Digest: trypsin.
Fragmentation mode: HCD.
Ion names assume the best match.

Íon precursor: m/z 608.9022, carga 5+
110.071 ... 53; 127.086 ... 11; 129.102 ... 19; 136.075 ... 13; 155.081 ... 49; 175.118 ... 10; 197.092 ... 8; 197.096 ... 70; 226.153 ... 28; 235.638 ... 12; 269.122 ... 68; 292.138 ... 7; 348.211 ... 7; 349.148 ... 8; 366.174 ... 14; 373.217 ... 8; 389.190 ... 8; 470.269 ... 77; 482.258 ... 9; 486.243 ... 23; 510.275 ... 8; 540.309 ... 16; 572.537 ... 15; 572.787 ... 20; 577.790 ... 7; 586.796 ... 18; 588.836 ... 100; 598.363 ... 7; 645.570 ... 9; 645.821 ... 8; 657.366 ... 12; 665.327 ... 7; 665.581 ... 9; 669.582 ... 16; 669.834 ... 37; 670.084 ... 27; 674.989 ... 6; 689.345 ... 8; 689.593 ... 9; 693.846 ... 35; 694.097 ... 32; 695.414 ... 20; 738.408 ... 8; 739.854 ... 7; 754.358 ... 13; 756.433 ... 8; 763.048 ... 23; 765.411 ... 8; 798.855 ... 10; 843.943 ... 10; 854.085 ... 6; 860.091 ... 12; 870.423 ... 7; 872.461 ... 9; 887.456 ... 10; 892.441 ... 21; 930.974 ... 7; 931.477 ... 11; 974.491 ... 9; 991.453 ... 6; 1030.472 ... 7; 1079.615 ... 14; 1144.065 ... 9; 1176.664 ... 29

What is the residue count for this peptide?
Length: 31 residues.

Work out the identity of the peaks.
- y1, 175.12
- y3, 373.22
- y4, 470.27
- y4++, 235.64
- y5, 598.36
- y6, 695.41
- y6++, 348.21
- y10, 1079.62
- y10++, 540.31
- y11, 1176.66
- y11++, 588.84
- y12++, 657.37
- y14+++, 510.28
- y16++, 843.94
- y17++, 887.46
- y18++, 930.97
- y19++, 974.49
- y23++, 1144.07
- y23+++, 763.05
- y26+++, 860.09
- y27+++, 892.44
- b2, 155.08
- b3, 269.12
- b4, 366.17
- b8, 754.36
- b4-NH3, 349.15
- a2, 127.09
- int. PK, 226.15
- int. PGH, 292.14
- int. PPGH, 389.19
- int. PPSLS, 482.26
- int. PPPGH, 486.24
- imm(H), 110.07
- y18++ isotope, 931.48

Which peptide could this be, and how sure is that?
PGNPPPGHPGGQSSSGTSQHPPSLSPKPPTR
Confidence: secure, 99%

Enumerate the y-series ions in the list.
y1, y3, y4, y5, y6, y10, y11, y12, y14, y16, y17, y18, y19, y23, y26 and y27.

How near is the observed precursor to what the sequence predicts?
The deviation from the calculated m/z of 608.9055 is -5.4 ppm.